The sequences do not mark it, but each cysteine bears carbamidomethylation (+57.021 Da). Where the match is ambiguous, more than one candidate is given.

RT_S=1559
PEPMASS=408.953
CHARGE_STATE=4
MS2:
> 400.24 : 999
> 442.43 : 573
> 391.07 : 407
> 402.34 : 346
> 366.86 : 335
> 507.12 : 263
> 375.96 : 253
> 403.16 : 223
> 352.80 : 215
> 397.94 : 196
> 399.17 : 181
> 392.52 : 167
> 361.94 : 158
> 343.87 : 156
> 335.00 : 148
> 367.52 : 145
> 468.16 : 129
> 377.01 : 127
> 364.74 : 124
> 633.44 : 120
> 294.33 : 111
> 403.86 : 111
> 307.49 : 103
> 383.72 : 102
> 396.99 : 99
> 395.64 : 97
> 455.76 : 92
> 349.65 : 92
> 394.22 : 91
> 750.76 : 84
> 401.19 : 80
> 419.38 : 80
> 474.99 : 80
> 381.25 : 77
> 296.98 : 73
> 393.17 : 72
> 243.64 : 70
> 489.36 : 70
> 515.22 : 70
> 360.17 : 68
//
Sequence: IRSETYSQPCHVR
How sure: 0.98
Mods: only the fixed ones
Molecular formula: C68H109N23O22S
Calculated monoisotopic mass: 1631.7838 Da
Source protein: DNA-directed RNA polymerase subunit beta (Tb11.03.0450, Q387I8)
Organism: Trypanosoma brucei
Measured neutral mass: 1631.783 Da
Residues whose order the peaks leave open: I1-E4, Q8-R13
What each peak is:
b4(2+) 243.64
b5(2+) 294.33
y8(3+) 349.65
b6-18(2+) 366.86
b6(2+) 375.96
y3-18 393.17
y3-17 394.22
b7(2+) 419.38
y7(2+) 442.43

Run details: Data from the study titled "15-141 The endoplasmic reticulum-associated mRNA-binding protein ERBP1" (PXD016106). The specimen is from Trypanosoma brucei. Sample details: material: bloodstream-form cells, affinity-purified protein complexes; extract: tandem affinity purification eluate. The proteins were cleaved with trypsin. Fragmentation was carried out by CID, with LTQ Orbitrap as the instrument. Expect fragment mass errors of up to 0.5 m/z.